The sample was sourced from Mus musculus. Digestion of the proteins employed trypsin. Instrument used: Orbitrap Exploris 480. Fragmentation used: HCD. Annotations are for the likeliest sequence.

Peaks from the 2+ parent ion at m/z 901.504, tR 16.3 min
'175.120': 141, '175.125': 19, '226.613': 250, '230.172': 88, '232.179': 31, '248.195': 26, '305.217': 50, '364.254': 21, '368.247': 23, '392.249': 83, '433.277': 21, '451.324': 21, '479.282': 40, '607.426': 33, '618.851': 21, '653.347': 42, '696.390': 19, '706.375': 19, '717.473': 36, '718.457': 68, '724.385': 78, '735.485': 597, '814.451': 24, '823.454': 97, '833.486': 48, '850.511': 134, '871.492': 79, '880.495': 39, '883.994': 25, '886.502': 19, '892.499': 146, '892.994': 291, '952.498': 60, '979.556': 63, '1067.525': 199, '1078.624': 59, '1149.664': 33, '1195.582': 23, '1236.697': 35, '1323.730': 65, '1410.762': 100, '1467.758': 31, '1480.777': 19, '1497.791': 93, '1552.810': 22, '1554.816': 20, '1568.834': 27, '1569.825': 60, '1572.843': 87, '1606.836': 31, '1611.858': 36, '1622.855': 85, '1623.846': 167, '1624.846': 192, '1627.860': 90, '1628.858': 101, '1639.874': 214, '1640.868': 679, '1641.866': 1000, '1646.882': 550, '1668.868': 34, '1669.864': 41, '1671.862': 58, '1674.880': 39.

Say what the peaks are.
175.120 -> y1+; 305.217 -> tag ion; 364.254 -> a1+; 392.249 -> b1+; 479.282 -> b2+; 607.426 -> y2+; 618.851 -> y8++; 653.347 -> b4+; 696.390 -> a5+; 706.375 -> b5-H2O+; 717.473 -> y3-H2O+; 718.457 -> y3-NH3+; 724.385 -> b5+; 735.485 -> y3+; 814.451 -> b10++; 823.454 -> b6+; 833.486 -> y4-NH3+; 850.511 -> y4+; 892.499 -> precursor-H2O++; 892.994 -> precursor-NH3++; 952.498 -> b7+; 979.556 -> y5+; 1067.525 -> b8+; 1078.624 -> y6+; 1149.664 -> y7+; 1195.582 -> b9+; 1236.697 -> y8+; 1323.730 -> y9+; 1410.762 -> y10+

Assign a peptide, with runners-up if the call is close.
(+304.21)-SSSSAVEDQK(+304.21)R
Assignment confidence: 99%
Lower-ranked matches: n/a

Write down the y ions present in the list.
y1, y2, y3, y4, y5, y6, y7, y8, y9 and y10.